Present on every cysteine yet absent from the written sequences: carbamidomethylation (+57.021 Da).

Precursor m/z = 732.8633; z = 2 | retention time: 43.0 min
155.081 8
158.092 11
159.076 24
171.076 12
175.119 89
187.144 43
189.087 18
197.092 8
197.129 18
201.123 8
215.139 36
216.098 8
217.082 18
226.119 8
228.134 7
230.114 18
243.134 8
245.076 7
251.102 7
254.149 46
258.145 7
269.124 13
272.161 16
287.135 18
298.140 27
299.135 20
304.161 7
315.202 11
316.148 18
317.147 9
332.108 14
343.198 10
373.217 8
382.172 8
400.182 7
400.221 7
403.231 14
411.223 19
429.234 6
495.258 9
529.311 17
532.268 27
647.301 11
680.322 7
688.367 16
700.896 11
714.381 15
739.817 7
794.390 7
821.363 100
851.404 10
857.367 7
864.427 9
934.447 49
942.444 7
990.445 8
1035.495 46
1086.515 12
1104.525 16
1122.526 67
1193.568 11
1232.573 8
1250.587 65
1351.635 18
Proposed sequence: ITGASTLSSDEVER
Assignment confidence: 99%
Also possible: none close
Mods: none
Formula: C59H101N17O26
Theoretical neutral mass: 1463.7104 Da
Bonds covered: 12 of 13
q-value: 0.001
Order taken from the database: none
Ions assigned:
155.081 8 ?
158.092 11 y1-NH3
159.076 24 TG internal
171.076 12 ST-H2O internal
175.119 89 y1
187.144 43 a2
189.087 18 ST internal
197.092 8 ?
197.129 18 b2-H2O
201.123 8 LS internal
215.139 36 b2
216.098 8 GAS internal
217.082 18 DE-CO internal
226.119 8 ?
228.134 7 ?
230.114 18 TGA internal
243.134 8 ?
245.076 7 DE internal
251.102 7 ?
254.149 46 b3-H2O
258.145 7 ?
269.124 13 ?
272.161 16 b3
287.135 18 y2-NH3
298.140 27 ?
299.135 20 ?
304.161 7 y2
315.202 11 a4
316.148 18 ?
317.147 9 TGAS internal
332.108 14 SDE internal
343.198 10 b4
373.217 8 ?
382.172 8 ?
400.182 7 ?
400.221 7 ?
403.231 14 y3
411.223 19 ?
429.234 6 ?
495.258 9 ?
529.311 17 ?
532.268 27 y4
647.301 11 y5
680.322 7 ?
688.367 16 ?
700.896 11 ?
714.381 15 ?
739.817 7 ?
794.390 7 ?
821.363 100 y7
851.404 10 ?
857.367 7 ?
864.427 9 ?
934.447 49 y8
942.444 7 ?
990.445 8 ?
1035.495 46 y9
1086.515 12 ?
1104.525 16 y10-H2O
1122.526 67 y10
1193.568 11 y11
1232.573 8 y12-H2O
1250.587 65 y12
1351.635 18 y13

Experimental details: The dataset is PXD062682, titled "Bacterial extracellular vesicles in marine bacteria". Seawater (~6 m) pre-filtered at 3 µm; cells collected on 0.22 µm filters; filtrate concentrated by tangential flow filtration (100 kDa), BEVs purified on an iodixanol gradient; proteins TCA-precipitated, reduced, alkylated, trypsin-digested; label-free LC-MS/MS on Q Exactive. Experimental condition: organism: marine metagenome; setting: surface seawater, about 6 m depth, South Pacific Ocean. For digestion, trypsin was used. Spectra were acquired by HCD fragmentation; the instrument was Q Exactive HF.